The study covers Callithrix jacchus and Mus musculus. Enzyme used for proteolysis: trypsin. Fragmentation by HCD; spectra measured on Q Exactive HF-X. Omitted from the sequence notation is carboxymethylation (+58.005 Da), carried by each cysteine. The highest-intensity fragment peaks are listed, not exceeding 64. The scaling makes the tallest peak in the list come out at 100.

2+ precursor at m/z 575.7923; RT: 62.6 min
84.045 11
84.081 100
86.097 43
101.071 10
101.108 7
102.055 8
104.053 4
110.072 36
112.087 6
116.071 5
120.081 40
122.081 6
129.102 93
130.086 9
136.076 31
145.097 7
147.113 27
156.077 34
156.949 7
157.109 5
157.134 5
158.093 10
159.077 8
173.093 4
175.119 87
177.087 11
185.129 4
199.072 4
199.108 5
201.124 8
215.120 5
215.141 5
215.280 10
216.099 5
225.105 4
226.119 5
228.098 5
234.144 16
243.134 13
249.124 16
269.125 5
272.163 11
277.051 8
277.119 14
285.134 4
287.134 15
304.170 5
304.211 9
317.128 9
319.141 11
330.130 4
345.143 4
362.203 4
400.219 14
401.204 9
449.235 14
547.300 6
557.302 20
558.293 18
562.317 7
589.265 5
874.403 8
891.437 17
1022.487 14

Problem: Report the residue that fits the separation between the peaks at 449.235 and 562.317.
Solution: Difference 113.082, in line with leucine or isoleucine (L/I) (residue mass 113.084).

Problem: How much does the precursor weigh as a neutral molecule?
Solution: The value is 1149.570 Da, the product of (m/z − 1.00728) and 2.

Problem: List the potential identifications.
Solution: KMDDVLSQSK
Probability: 99%

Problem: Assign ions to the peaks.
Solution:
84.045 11 imm Q-NH3
84.081 100 imm K-NH3
86.097 43 imm L/I
101.071 10 imm Q
101.108 7 a1
102.055 8 unknown
104.053 4 imm M
110.072 36 unknown
112.087 6 unknown
116.071 5 unknown
120.081 40 unknown
122.081 6 unknown
129.102 93 y1-H2O
130.086 9 y1-NH3
136.076 31 unknown
145.097 7 unknown
147.113 27 y1
156.077 34 unknown
156.949 7 unknown
157.109 5 unknown
157.134 5 unknown
158.093 10 unknown
159.077 8 unknown
173.093 4 unknown
175.119 87 unknown
177.087 11 unknown
185.129 4 unknown
199.072 4 unknown
199.108 5 unknown
201.124 8 unknown
215.120 5 unknown
215.141 5 unknown
215.280 10 unknown
216.099 5 unknown
225.105 4 unknown
226.119 5 unknown
228.098 5 unknown
234.144 16 y2
243.134 13 unknown
249.124 16 unknown
269.125 5 unknown
272.163 11 unknown
277.051 8 unknown
277.119 14 unknown
285.134 4 unknown
287.134 15 unknown
304.170 5 unknown
304.211 9 unknown
317.128 9 unknown
319.141 11 unknown
330.130 4 unknown
345.143 4 unknown
362.203 4 y3
400.219 14 unknown
401.204 9 unknown
449.235 14 y4
547.300 6 unknown
557.302 20 unknown
558.293 18 unknown
562.317 7 y5
589.265 5 b5
874.403 8 y8-NH3
891.437 17 y8
1022.487 14 y9

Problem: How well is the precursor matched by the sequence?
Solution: m/z calculated: 575.7923. Resulting error: +0.1 ppm.

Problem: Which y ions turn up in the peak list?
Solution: y1, y2, y3, y4, y5, y8 and y9.

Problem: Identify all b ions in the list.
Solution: b5.